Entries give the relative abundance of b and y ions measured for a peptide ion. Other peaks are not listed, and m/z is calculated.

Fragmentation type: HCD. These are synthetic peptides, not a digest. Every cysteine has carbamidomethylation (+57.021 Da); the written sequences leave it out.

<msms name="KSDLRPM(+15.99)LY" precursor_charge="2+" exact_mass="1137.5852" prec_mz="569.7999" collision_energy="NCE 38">
<moz>1010.498 923.466 844.435 808.439 697.399 695.354 600.346 539.253 479.263 442.201 422.721 331.161 295.165 216.134 182.081</moz>
<relInt>1.00 0.37 0.07 0.95 0.02 0.14 0.19 0.23 0.05 0.02 0.19 0.14 0.14 0.12 0.33</relInt>
<annotation>"y8" "y7" "b7" "y6" "b6" "y5" "b5" "y4" "b8^2+" "y3" "b7^2+" "b3" "y2" "b2" "y1"</annotation>
</msms>

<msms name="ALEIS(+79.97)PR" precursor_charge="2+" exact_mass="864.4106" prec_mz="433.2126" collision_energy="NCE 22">
<moz>794.381 681.297 552.254 439.170 427.255 397.694 341.152 314.171 272.172 185.128 175.119</moz>
<relInt>0.04 1.00 0.29 0.14 0.01 0.21 0.04 0.12 0.21 0.57 0.04</relInt>
<annotation>"y6" "y5" "y4" "y3" "b4" "y6^2+" "y5^2+" "b3" "y2" "b2" "y1"</annotation>
</msms>

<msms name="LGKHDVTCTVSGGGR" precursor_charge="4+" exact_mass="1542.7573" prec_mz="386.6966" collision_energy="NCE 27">
<moz>751.410 650.362 551.294 532.284 506.748 457.222 456.224 433.215 400.201 376.208 346.183 325.685 289.162 232.140 217.111 175.119 171.113</moz>
<relInt>0.04 0.03 0.01 0.03 0.12 0.02 0.11 1.00 0.01 0.08 0.22 0.01 0.08 0.02 0.05 0.03 0.01</relInt>
<annotation>"b7" "b6" "b5" "y6" "b9^2+" "b14^3+" "b8^2+" "y5" "b11^3+" "b7^2+" "y4" "b6^2+" "y3" "y2" "y5^2+" "y1" "b2"</annotation>
</msms>

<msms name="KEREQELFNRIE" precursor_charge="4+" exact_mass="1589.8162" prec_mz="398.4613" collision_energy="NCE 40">
<moz>913.474 800.390 678.357 671.347 587.796 531.289 457.241 417.246 400.698 336.177 272.148 261.145 258.145 148.060</moz>
<relInt>0.02 0.25 0.21 0.13 0.06 1.00 0.11 0.32 0.41 0.19 0.16 0.12 0.03 0.33</relInt>
<annotation>"b7" "b6" "y5" "b5" "b9^2+" "y4" "b7^2+" "y3" "b6^2+" "b5^2+" "b4^2+" "y2" "b2" "y1"</annotation>
</msms>

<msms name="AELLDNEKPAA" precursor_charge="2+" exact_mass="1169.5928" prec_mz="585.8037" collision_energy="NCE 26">
<moz>1099.563 1081.552 970.520 913.463 857.436 785.368 744.352 656.325 629.325 550.285 542.282 541.280 515.282 505.761 485.764 429.222 427.255 386.240 314.171 258.145 201.087 161.092</moz>
<relInt>0.01 0.02 0.38 0.05 0.69 0.08 1.00 0.02 0.24 0.03 0.05 0.03 0.08 0.01 0.33 0.06 0.11 0.14 0.77 0.34 0.85 0.01</relInt>
<annotation>"y10" "b10" "y9" "b8" "y8" "b7" "y7" "b6" "y6" "y10^2+" "b5" "b10^2+" "y5" "b9^2+" "y9^2+" "y8^2+" "b4" "y4" "b3" "y3" "b2" "y2"</annotation>
</msms>

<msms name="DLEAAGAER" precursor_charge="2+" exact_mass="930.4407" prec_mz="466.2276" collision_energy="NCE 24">
<moz>703.337 574.294 557.257 503.257 500.235 432.220 429.198 408.714 375.199 358.161 352.172 304.162 252.132 229.118 175.119</moz>
<relInt>1.00 0.91 0.02 0.59 0.07 0.60 0.15 0.01 0.06 0.31 0.03 0.07 0.09 0.59 0.04</relInt>
<annotation>"y7" "y6" "b6" "y5" "b5" "y4" "b4" "y8^2+" "y3" "b3" "y7^2+" "y2" "y5^2+" "b2" "y1"</annotation>
</msms>

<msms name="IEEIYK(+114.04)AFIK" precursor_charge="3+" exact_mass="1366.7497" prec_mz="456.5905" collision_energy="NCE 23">
<moz>1108.567 996.588 961.499 883.504 720.440 648.324 627.840 611.329 563.319 498.797 485.261 478.302 445.735 442.255 407.265 372.177 360.724 260.197 243.134 147.113</moz>
<relInt>0.13 0.06 0.05 0.38 0.38 0.20 1.00 0.05 0.44 0.25 0.33 0.90 0.10 0.59 0.34 0.54 0.26 0.28 0.92 0.57</relInt>
<annotation>"b8" "y7" "b7" "y6" "y5" "b5" "y9^2+" "b9^2+" "y8^2+" "y7^2+" "b4" "y4" "b6^2+" "y6^2+" "y3" "b3" "y5^2+" "y2" "b2" "y1"</annotation>
</msms>